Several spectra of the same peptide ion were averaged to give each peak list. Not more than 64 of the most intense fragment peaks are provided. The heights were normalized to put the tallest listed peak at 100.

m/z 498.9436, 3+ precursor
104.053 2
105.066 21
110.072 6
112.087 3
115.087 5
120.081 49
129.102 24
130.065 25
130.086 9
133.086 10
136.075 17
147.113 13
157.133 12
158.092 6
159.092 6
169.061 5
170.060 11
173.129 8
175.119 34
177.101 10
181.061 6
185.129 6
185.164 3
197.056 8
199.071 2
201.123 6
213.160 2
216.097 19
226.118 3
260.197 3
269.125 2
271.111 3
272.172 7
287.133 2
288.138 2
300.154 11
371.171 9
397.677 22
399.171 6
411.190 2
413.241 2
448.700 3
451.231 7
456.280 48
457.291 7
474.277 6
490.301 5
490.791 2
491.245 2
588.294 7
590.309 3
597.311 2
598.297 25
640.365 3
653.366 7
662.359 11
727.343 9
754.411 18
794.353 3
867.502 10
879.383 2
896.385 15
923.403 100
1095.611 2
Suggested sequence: SQALDILTYTNKK (confidence 0.99)
Explained intensity: 19%
Protein match: Large ribosomal subunit protein uL22 (rplV, P61175)
Protein's organism: Escherichia coli
Order not shown by the fragments: S1-Q2, T10-K12
Fragment matches: y1 = 147.113, y4 = 490.301, y5 = 653.366, y6 = 754.411, y7 = 867.502, y8(2+) = 490.791, y9 = 1095.611, y11(2+) = 640.365, b2 = 216.097, b3 = 287.133, y1-H2O = 129.102, y1-NH3 = 130.086, b2-NH3 = 199.071, b3-H2O = 269.125, Y immonium = 136.075

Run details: The biological source of the sample is Escherichia coli. The fragments were produced by HCD.